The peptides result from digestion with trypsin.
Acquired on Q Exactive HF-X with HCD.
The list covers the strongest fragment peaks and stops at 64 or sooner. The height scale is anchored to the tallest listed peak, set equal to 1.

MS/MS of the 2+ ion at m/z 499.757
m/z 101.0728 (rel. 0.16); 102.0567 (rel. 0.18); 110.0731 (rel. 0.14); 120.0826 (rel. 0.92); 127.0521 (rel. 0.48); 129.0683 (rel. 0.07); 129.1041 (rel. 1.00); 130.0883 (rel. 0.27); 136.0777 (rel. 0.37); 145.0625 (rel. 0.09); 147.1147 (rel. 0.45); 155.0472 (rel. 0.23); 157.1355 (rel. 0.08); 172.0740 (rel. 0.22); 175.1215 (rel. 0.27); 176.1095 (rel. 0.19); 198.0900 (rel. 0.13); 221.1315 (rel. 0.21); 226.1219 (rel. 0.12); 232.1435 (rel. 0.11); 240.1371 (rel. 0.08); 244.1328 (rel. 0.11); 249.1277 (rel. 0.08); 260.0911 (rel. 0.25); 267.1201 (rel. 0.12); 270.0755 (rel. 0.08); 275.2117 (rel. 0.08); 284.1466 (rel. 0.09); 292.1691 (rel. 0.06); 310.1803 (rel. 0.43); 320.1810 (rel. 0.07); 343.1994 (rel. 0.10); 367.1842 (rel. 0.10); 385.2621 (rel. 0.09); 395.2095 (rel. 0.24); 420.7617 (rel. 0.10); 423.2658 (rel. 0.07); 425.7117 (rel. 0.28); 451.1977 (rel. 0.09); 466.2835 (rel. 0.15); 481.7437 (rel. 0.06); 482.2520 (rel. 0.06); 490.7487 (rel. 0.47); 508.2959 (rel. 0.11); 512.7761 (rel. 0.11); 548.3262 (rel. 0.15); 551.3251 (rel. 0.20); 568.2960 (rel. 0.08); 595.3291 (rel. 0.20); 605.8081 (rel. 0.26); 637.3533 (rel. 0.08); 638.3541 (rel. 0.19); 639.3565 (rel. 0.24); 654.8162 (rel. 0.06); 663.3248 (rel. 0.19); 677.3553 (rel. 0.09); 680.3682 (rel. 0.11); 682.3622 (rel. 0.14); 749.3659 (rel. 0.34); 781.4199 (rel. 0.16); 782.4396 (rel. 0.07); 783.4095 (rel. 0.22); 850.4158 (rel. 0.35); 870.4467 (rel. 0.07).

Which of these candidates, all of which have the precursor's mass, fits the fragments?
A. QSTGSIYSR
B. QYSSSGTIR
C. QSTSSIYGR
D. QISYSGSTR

The answer is C. b and y ions that find a matching peak: 4 for A, 2 for B, 8 for C and 2 for D.

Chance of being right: 99%
Fragment assignments: a1 (101.0728), immonium Y (136.0777), y1 (175.1215), b2-H2O (198.0900), y2 (232.1435), y3 (395.2095), prec-H2O++ (490.7487), y4 (508.2959), y5 (595.3291), y6 (682.3622), y7 (783.4095), y8 (870.4467)